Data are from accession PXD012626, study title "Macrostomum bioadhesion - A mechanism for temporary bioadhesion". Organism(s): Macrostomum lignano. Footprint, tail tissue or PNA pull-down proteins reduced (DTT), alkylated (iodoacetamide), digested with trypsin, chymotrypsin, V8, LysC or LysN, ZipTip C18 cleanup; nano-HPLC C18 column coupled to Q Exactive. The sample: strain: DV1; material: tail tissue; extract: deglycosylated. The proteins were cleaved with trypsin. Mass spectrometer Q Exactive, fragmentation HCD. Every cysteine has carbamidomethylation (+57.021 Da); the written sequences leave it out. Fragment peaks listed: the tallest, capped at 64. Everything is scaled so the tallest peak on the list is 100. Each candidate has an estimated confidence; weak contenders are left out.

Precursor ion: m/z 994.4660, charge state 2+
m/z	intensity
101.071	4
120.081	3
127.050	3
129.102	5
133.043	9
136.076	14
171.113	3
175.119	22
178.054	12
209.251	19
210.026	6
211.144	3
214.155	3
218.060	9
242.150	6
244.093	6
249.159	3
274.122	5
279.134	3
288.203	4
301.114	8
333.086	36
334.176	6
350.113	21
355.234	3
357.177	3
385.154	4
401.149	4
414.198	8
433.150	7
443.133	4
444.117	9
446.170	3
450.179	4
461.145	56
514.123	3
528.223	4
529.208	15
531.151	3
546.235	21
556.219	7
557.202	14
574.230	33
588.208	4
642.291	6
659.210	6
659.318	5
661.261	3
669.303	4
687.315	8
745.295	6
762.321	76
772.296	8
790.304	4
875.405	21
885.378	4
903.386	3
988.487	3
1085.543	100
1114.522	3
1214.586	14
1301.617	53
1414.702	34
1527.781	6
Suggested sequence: CGDQIISEPILPSQCDR
P(correct): 99%
Lower-ranked matches: none
Mods: only the fixed ones
Calculated monoisotopic mass: 1986.9139 Da
Mass error: +1.8 ppm
Matched intensity: 78%
Bond coverage: 12 of 16
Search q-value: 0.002
Order taken from the database: C1-G2, P12-Q14, C15-D16
Peak annotations: 1085.543 = y9, 762.321 = y6, 461.145 = b4, 1301.617 = y11, 333.086 = b3, 1414.702 = y12, 574.230 = b5, 175.119 = y1, 546.235 = a5, 875.405 = y7, 1214.586 = y10, 557.202 = b5-NH3, 218.060 = b2, 133.043 = a1, 444.117 = b4-NH3, 687.315 = b6, 414.198 = int GDQI, 301.114 = int GDQ, 556.219 = b5-H2O, 433.150 = y3-NH3, 745.295 = y6-NH3, 244.093 = int DQ, 1527.781 = y13, 242.150 = int QI, 659.318 = a6, 443.133 = b4-H2O, 885.378 = b8-H2O, 450.179 = y3, 669.303 = b6-H2O, 101.071 = Q immonium, 588.208 = int PSQCD, 988.487 = y8, 211.144 = int PI, 903.386 = b8, 357.177 = int DQI, 355.234 = int QII, 214.155 = int QI-CO